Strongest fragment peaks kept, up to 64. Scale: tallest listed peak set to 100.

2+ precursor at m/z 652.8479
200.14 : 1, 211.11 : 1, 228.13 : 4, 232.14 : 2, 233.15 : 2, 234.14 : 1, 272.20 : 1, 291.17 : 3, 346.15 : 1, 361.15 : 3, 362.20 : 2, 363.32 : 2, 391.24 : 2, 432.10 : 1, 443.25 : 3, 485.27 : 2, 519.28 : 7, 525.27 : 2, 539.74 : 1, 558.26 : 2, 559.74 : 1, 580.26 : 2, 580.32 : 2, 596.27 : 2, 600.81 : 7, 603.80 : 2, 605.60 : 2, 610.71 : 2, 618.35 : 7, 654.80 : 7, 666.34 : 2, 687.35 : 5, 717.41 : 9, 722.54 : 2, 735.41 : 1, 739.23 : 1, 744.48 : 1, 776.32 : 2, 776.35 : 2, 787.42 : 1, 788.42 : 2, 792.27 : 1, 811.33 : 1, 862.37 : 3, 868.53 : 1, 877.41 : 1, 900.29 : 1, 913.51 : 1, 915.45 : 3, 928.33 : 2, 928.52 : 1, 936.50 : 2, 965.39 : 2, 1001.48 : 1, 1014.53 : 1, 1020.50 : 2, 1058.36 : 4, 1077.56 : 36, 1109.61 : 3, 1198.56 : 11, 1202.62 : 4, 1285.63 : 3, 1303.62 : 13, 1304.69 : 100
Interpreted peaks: {"y2": 234.14, "y3": 291.17, "y5": 519.28, "y6": 618.35, "y7": 717.41, "y9": 1077.56, "b2": 228.13, "b5": 687.35, "b7": 915.45, "b8": 1014.53, "b2-NH3": 211.11, "a2": 200.14, "prec": 1304.69}
Hits:
  NIC(cam)K(lac)VVEVGSK: 0.90
Molecular formula: C55H97N15O19S
Monoisotopic mass: 1303.6806 Da
Intensity explained: 59%
Bonds covered: 7 of 10
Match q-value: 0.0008
Protein match: Pyruvate kinase PKM (Pkm, P52480)
Position in protein: 163-173
Organism: Mus musculus
Precursor neutral mass: 1303.681 Da
Residues whose order the peaks leave open: N1-I2, C3-K4, S10-K11

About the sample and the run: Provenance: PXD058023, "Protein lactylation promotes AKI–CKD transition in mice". Source species: Mus musculus. Kidney tissue ground in liquid nitrogen and lysed in 8 M urea with deacetylase inhibitors (NAM, TSA). Proteins reduced with DTT, alkylated with iodoacetamide and digested with trypsin. Lactyl-lysine peptides enriched, analysed by LC-MS/MS on a timsTOF Pro. Conditions of this sample: material: kidney. The digest was prepared with trypsin. Measured on timsTOF Pro. Multiply charged fragments may be listed at their singly charged m/z, since the data were charge-deconvoluted.